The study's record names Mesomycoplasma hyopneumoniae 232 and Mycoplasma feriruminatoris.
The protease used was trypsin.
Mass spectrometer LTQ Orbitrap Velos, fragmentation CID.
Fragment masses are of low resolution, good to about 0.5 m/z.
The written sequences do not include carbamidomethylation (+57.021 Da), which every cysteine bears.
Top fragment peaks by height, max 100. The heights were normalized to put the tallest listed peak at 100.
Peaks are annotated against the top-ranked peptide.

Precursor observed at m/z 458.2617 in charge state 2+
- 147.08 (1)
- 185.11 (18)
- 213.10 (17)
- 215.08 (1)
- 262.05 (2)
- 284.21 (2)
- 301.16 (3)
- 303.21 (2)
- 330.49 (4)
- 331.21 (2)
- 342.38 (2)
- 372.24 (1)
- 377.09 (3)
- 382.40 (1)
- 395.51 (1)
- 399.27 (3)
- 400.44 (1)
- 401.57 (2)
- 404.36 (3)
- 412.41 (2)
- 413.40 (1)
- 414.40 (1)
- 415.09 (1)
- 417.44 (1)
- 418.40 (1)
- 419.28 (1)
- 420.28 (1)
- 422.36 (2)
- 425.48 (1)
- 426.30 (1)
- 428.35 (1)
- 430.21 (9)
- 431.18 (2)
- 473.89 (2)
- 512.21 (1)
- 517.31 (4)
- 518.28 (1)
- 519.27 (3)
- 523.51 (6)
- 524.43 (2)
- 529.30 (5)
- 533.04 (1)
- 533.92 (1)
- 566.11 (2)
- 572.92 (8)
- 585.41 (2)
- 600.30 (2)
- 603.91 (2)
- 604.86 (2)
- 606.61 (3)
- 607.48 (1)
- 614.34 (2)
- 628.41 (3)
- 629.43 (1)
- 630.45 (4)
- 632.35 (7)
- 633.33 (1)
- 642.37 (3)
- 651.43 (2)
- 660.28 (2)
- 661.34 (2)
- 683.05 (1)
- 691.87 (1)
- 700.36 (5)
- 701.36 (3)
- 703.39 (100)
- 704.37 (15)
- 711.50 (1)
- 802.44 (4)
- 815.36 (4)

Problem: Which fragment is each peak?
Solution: 404.36 y3+, 517.31 y4+, 632.35 y5+, 703.39 y6+, 802.44 y7+, 213.10 b2+, 399.27 b4+, 614.34 y5-H2O+, 185.11 a2+, 518.28 y4+ isotope, 633.33 y5+ isotope, 704.37 y6+ isotope

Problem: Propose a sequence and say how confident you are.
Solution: LVADLQEK - firm, 99%

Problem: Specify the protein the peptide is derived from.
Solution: P60-like lipoprotein (mhp364, Q600U0, Mesomycoplasma hyopneumoniae), residues 113 to 120.

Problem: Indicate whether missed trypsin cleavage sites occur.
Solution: The peptide contains none.